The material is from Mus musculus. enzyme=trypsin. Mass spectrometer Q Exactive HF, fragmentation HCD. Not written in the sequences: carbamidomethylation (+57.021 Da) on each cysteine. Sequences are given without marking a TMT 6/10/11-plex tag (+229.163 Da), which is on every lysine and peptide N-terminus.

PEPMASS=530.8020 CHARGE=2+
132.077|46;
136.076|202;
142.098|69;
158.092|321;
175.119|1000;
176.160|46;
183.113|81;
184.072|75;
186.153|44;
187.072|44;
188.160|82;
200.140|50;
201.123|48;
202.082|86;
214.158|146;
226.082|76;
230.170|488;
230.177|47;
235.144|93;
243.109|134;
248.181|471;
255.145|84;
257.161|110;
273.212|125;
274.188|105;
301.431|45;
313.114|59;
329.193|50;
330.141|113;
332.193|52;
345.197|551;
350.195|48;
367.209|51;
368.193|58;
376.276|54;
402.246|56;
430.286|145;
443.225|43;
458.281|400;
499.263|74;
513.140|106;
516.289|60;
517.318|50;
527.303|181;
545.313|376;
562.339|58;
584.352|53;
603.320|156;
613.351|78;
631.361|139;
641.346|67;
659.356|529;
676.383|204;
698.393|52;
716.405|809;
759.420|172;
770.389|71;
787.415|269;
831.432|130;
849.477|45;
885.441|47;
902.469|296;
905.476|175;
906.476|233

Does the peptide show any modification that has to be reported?
No reportable modification.

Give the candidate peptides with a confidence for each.
DLSNQVR (confidence 99%)

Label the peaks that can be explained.
175.119 is y1+, 274.188 is y2+, 402.246 is y3+, 516.289 is y4+, 603.320 is y5+, 716.405 is y6+, 345.197 is b1+, 458.281 is b2+, 545.313 is b3+, 659.356 is b4+, 787.415 is b5+, 158.092 is y1-NH3+, 257.161 is y2-NH3+, 499.263 is y4-NH3+, 698.393 is y6-H2O+, 350.195 is y6-NH3++, 527.303 is b3-H2O+, 641.346 is b4-H2O+, 770.389 is b5-NH3+, 430.286 is a2+, 517.318 is a3+, 631.361 is a4+, 759.420 is a5+, 183.113 is internal-LS-H2O, 184.072 is internal-SN-H2O, 201.123 is internal-LS, 202.082 is internal-SN, 243.109 is internal-NQ, 330.141 is internal-SNQ, 443.225 is internal-LSNQ, 230.170 is whole tag

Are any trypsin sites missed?
None present.

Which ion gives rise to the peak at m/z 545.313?
The identity of the m/z 545.313 peak is b3+: the first 3 residues (DLS), charge 1+.

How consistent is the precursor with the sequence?
+1.8 ppm, based on a calculated m/z of 530.8011.

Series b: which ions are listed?
b1, b2, b3, b4 and b5.